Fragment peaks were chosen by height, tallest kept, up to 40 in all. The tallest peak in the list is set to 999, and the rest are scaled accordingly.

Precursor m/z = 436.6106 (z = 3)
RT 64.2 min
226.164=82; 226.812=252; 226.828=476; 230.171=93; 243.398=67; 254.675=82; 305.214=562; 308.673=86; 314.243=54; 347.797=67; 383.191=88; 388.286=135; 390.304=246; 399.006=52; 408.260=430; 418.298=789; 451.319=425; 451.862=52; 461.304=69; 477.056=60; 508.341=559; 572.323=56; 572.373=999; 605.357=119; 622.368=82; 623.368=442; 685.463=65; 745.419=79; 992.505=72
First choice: [+304.2071]-LPGIDGK[+304.2071]
How sure: probable
Modified residues: a TMTpro tag on the N-terminus and a TMTpro tag on K7
Molecular formula: C47[13C]14H104N10[15N]4O16
Monoisotopic mass: 1306.8106 Da
Precursor mass error: -0.5 ppm
Share of listed intensity explained: 67%
From protein: Tryptophan--tRNA ligase (trpS, Q6MQG1)
Neutral mass: 1306.810 Da
Ions assigned:
* 226.164 = y1^2+
* 254.675 = y2^2+
* 305.214 = tag ion
* 383.191 = int PGID
* 390.304 = a1
* 418.298 = b1
* 451.319 = y1
* 508.341 = y2
* 572.373 = b3
* 605.357 = y3-H2O
* 623.368 = y3
* 685.463 = b4

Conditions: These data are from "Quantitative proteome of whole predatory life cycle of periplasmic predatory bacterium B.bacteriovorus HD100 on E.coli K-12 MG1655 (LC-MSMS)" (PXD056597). This sample is of Bdellovibrio bacteriovorus HD100 origin. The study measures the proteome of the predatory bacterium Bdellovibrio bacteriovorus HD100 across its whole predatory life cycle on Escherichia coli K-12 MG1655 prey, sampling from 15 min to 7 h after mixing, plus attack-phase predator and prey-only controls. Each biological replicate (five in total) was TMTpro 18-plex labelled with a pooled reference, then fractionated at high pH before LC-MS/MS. Sample conditions: strain: HD100 and K-12 MG1655; material: cell pellet; genotype: wild type; medium: Ca/HEPES buffer. Cleaved with trypsin. MS instrument: Orbitrap Fusion Lumos.